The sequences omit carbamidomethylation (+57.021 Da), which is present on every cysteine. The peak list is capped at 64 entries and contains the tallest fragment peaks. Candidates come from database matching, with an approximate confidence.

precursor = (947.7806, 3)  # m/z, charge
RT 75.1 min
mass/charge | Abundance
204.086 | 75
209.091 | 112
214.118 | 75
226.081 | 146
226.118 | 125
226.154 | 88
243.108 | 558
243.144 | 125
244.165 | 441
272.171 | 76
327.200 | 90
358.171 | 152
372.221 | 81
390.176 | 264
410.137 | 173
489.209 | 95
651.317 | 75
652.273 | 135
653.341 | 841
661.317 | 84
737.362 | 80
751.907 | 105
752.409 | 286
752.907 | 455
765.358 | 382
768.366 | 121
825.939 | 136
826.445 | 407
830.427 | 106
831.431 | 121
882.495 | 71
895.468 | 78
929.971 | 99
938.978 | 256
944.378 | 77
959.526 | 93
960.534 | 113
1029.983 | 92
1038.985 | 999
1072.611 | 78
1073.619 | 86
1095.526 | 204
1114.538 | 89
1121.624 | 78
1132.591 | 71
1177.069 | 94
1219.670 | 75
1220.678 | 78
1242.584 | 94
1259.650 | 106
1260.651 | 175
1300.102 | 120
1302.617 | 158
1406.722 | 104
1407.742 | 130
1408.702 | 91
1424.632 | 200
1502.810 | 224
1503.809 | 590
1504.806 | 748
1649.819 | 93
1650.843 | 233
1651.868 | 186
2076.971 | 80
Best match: NKDMYIPSSLENFSTSMKDPAFYR (90%)
Mods: none | Calculated mass: 2840.3150 Da | Error: +1.8 ppm | Intensity explained: 34% | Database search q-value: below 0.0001 | From protein: Uncharacterized protein (A0A7M7TCF4) | Residues: 417-440 | Taxon: Nasonia vitripennis | Neutral mass: 2840.320 Da | Order not shown by the fragments: N1-K2, P7-F13, S14-T15, S16-K18, P20-R24
Explained peaks: 226.118 is b2-NH3 | 243.144 is b2 | 358.171 is b3 | 410.137 is int DMY | 489.209 is b4 | 652.273 is b5 | 653.341 is y5 | 737.362 is a6 | 765.358 is b6 | 768.366 is y6 | 1029.983 is y18-H2O++ | 1038.985 is y18++ | 1095.526 is y19++ | 1114.538 is y9 | 1177.069 is y20++ | 1242.584 is y21++ | 1300.102 is y22++ | 1302.617 is y11 | 2076.971 is y18

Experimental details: The sample was taken from Nasonia vitripennis. Protein digestion was performed with trypsin. Mass spectrometer: Q Exactive HF.